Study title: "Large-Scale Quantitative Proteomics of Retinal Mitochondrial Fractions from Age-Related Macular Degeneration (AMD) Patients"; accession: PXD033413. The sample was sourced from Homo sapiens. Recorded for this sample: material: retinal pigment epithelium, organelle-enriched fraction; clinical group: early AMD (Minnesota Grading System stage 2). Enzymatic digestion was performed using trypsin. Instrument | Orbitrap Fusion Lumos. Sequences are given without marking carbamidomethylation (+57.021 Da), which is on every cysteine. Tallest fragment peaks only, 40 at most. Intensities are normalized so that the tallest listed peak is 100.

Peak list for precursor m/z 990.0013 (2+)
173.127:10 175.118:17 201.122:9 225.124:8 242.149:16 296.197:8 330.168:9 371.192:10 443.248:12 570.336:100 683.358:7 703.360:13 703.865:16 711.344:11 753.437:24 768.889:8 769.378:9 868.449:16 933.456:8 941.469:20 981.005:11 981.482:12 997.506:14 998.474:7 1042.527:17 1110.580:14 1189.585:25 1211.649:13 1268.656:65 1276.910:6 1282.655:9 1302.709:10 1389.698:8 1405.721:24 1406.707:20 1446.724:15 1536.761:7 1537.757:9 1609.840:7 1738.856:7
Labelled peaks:
1268.656: y11
753.437: y6
1405.721: y12
175.118: y1
703.865: y12++ M+1
868.449: y7
1110.580: y9
997.506: y8
1211.649: y10
703.360: y12++
443.248: b4
981.482: precursor-NH3++
981.005: precursor-H2O++
711.344: b6
173.127: a2
201.122: b2
769.378: b14-NH3++
1537.757: y13 M+1
933.456: y16++
296.197: b3-H2O
768.889: y13++
1536.761: y13
Putative peptide: ISIEMHGTLEDQLSHLR [99%]
Formula: C84H139N25O28S | Backbone bonds with an ion: 11 of 16 | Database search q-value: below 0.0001 | Protein's organism: Homo sapiens | Neutral mass: 1977.988 Da | Stretches of unproven order: I3-E4, Q12-L16
Probably mixed in: LQEYGSIFTGAQDPGLQR, charge 2, m/z 990.49; its peaks: b2 242.149, b3 371.192, y5 570.336, y10 1042.527, y11 1189.585, y14 1446.724